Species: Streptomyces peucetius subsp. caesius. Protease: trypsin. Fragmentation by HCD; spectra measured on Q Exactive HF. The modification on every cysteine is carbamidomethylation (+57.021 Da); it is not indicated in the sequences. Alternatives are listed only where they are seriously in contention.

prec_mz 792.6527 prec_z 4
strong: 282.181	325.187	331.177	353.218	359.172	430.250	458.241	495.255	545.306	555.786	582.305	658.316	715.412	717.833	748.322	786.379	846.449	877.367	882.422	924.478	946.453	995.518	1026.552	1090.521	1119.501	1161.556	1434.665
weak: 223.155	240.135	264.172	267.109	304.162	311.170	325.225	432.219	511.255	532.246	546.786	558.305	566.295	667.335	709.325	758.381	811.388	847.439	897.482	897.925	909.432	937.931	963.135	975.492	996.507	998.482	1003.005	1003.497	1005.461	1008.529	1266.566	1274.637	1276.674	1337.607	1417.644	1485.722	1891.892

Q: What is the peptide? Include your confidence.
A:
1. APLAGTVTSVEHIPGGFVPAFNKESENNER, 99%

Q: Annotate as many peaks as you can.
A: 264.172 is b3-H2O, 267.109 is EH internal, 282.181 is b3, 304.162 is y2, 325.187 is IPGG internal, 325.225 is a4, 353.218 is b4, 359.172 is PGGF internal, 458.241 is PGGFV internal, 532.246 is y4, 558.305 is PAFNK internal, 582.305 is b12^2+, 709.325 is y12-NH3^2+, 717.833 is y12^2+, 748.322 is y6, 877.367 is y7, 897.925 is y16^2+, 937.931 is y17-NH3^2+, 946.453 is y17^2+, 998.482 is b29^3+, 1005.461 is y8, 1008.529 is b11-H2O, 1026.552 is b11, 1119.501 is y9, 1266.566 is y10, 1276.674 is b13, 1337.607 is y11, 1417.644 is y12-NH3, 1434.665 is y12, 1891.892 is y17

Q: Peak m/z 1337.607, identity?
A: mz=1337.607; ion=y11; description=the last 11 residues (AFNKESENNER), charge 1+

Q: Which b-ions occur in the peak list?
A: b3, b4, b11, b12, b13 and b29.

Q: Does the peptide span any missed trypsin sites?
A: Cleavage was missed after K23, for a total of 1.